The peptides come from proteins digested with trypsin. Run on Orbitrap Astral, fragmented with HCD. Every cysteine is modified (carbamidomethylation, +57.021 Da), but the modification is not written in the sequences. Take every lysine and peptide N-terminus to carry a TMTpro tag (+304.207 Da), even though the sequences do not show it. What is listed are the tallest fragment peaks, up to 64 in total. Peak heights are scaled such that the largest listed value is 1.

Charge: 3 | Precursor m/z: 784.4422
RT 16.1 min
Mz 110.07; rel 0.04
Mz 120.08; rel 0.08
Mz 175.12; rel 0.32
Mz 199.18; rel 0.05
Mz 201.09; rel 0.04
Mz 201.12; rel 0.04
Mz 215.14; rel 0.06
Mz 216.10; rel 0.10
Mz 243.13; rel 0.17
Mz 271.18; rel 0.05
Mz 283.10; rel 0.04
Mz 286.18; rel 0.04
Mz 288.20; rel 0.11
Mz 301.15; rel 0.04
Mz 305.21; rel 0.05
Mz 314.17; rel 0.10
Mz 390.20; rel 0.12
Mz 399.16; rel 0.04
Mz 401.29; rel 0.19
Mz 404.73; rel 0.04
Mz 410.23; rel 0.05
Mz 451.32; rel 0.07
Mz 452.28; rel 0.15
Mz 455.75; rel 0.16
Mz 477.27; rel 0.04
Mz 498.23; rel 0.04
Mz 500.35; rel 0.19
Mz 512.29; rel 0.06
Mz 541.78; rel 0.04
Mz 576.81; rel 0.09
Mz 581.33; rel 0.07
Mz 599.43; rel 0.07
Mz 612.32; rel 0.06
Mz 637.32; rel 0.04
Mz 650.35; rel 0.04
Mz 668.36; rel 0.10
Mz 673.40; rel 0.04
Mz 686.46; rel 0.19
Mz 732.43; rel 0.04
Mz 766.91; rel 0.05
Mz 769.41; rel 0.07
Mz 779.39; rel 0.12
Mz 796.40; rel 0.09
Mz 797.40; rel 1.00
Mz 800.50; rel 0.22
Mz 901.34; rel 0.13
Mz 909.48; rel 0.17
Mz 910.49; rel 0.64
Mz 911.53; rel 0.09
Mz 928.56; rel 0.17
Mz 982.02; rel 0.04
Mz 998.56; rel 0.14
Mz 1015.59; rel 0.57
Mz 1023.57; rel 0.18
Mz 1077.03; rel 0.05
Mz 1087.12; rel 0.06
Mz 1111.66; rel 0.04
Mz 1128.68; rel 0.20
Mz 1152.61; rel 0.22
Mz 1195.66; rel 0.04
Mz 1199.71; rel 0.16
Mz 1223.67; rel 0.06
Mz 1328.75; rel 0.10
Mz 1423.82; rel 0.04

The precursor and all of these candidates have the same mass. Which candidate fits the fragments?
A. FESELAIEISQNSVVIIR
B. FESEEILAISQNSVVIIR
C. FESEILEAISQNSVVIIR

The answer is C. b and y ion matches: 16 for A, 17 for B and 20 for C.

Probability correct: 99%
Peak annotations: 120.08 [imm. F]; 175.12 [y(1)]; 201.09 [internal EA]; 201.12 [internal IS]; 215.14 [internal EI-CO]; 216.10 [internal SQ]; 243.13 [internal EI]; 271.18 [y(2)-NH3]; 286.18 [internal SVV]; 288.20 [y(2)]; 301.15 [internal NSV]; 305.21 [intact tag]; 314.17 [internal LEA]; 401.29 [y(3)]; 452.28 [b(1)]; 500.35 [y(4)]; 581.33 [b(2)]; 599.43 [y(5)]; 650.35 [b(3)-H2O]; 668.36 [b(3)]; 686.46 [y(6)]; 769.41 [a(4)]; 779.39 [b(4)-H2O]; 797.40 [b(4)]; 800.50 [y(7)]; 910.49 [b(5)]; 911.53 [y(8)-NH3]; 928.56 [y(8)]; 998.56 [y(9)-NH3]; 1015.59 [y(9)]; 1023.57 [b(6)]; 1111.66 [y(10)-NH3]; 1128.68 [y(10)]; 1152.61 [b(7)]; 1195.66 [a(8)]; 1199.71 [y(11)]; 1223.67 [b(8)]; 1328.75 [y(12)]; 1423.82 [y(13)-H2O]